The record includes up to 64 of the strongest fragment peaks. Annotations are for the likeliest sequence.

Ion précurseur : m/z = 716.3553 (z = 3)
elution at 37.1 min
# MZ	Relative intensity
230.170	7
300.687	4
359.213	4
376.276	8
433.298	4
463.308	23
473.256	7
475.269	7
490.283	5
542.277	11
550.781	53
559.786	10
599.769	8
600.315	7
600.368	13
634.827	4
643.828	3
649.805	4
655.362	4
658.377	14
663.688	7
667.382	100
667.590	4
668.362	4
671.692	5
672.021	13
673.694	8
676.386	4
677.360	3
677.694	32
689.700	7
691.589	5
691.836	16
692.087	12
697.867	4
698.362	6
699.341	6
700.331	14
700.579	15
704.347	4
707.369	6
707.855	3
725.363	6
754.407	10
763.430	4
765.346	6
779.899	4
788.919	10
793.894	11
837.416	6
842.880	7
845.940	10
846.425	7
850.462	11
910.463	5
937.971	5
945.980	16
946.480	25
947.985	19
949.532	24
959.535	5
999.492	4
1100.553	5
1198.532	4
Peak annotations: y1 = 376.276, y2 = 463.308, y3 = 600.368, y3(2+) = 300.687, y4 = 763.430, y5 = 850.462, y6 = 949.532, y6(2+) = 475.269, y10(2+) = 697.867, y11(2+) = 754.407, b1 = 359.213, b2 = 473.256, b8 = 1198.532, b8(2+) = 599.769, b12(2+) = 842.880, y12-98(2+) = 788.919, y13-98(2+) = 845.940, b3-98 = 542.277, b4-98 = 655.362, b8-98 = 1100.553, b8-98(2+) = 550.781, b9-98(2+) = 600.315, b10-98(2+) = 643.828, b11-98(2+) = 725.363, b11-18(2+) = 765.346, b12-98(2+) = 793.894, b13-98(2+) = 837.416, intact tag = 230.170
Suggested sequence: (tmt)-ENS(ph)LSRSDVSYHSK(tmt)
Estimated probability: 0.98
Next best: -
Formula: C82[13C]8H146N23[15N]2O33P
Calculated mass: 2146.0462 Da
Bonds covered: 10 of 13
Organism: Plasmodium falciparum
Measured neutral mass: 2146.044 Da
Order taken from the database: S5-D8

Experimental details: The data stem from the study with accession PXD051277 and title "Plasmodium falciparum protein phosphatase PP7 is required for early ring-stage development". This one is from Plasmodium falciparum 3D7. Saponin-lysed schizont pellets, urea lysis, LysC/trypsin digestion, TMT10plex labelling and pooling, SMOAC (TiO2 then Fe-NTA) phosphopeptide enrichment, basic reversed-phase fractionation; Orbitrap Eclipse with HCD MS2 or SPS-MS3 acquisition. Conditions of this sample: strain: 3D7 DiCre PP7-HA:loxP; material: schizonts (saponin-lysed parasite pellet); medium: RPMI 1640 with Albumax II in human erythrocytes; extract: SMOAC phosphopeptide enrichment, basic reversed-phase fractionation; tmt channels: vehicle (DMSO) vs rapamycin-induced PP7 disruption, 5 each; fraction: fraction 4. The proteins had been digested by trypsin. Instrument: Orbitrap Eclipse, CID.